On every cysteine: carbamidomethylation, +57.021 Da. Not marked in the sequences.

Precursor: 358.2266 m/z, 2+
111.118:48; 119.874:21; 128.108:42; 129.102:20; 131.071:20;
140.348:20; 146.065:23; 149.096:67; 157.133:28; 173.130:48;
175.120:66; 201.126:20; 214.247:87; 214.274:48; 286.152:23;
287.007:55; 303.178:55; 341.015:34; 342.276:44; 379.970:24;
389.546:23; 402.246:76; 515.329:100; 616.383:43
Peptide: VTLVGAR (confidence 99%)
Backbone bonds with an ion: 5 of 6
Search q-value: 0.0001
Taxon: Mycobacterium tuberculosis
Precursor neutral mass: 714.439 Da
Matched peaks: 173.130: a2, 175.120: y1, 201.126: b2, 286.152: y3-NH3, 303.178: y3, 402.246: y4, 515.329: y5, 616.383: y6

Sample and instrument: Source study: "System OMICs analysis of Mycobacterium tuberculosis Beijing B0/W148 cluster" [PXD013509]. Taxonomy: Mycobacterium tuberculosis. The sample: material: cells; medium: Middlebrook 7H9 with OADC; extract: whole-cell lysate, in-gel trypsin digest. Protease used: trypsin. The spectra were recorded on Q Exactive.